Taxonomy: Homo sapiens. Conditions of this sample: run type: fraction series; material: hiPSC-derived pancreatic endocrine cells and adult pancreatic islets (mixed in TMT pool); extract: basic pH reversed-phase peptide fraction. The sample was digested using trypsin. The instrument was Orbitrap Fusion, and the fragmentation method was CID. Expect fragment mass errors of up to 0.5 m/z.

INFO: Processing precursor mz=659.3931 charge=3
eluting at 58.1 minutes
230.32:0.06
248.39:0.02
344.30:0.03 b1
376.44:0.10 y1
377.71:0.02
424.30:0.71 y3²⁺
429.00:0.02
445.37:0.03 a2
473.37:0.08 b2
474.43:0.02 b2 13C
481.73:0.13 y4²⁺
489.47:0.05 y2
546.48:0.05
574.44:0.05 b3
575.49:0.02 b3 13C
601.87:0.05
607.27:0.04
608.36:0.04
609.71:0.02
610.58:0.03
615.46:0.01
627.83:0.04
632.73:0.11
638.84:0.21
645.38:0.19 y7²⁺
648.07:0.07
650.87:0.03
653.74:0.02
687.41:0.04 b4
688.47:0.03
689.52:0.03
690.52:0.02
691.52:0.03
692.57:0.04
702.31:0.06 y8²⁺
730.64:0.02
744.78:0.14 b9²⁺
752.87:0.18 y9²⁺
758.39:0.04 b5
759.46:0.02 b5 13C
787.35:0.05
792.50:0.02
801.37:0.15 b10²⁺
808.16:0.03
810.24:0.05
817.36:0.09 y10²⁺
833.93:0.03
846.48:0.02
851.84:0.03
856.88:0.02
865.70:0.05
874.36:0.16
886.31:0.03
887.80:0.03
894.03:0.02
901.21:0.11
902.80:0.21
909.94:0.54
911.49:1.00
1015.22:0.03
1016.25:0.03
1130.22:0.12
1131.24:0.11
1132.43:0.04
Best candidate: [+229.1629]-NETIAQEDK[+229.1629]IK[+229.1629]
Probability: 0.99
Modified residues: a TMT 6/10/11-plex tag on the N-terminus, a TMT 6/10/11-plex tag on K9 and a TMT 6/10/11-plex tag on K11 | Chemical formula: C78[13C]12H153N18[15N]3O27 | Calculated monoisotopic mass: 1975.1558 Da | Precursor mass error: +0.8 ppm | Share of listed intensity explained: 36% | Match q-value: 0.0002 | Taxon: Homo sapiens | Measured neutral mass: 1975.157 Da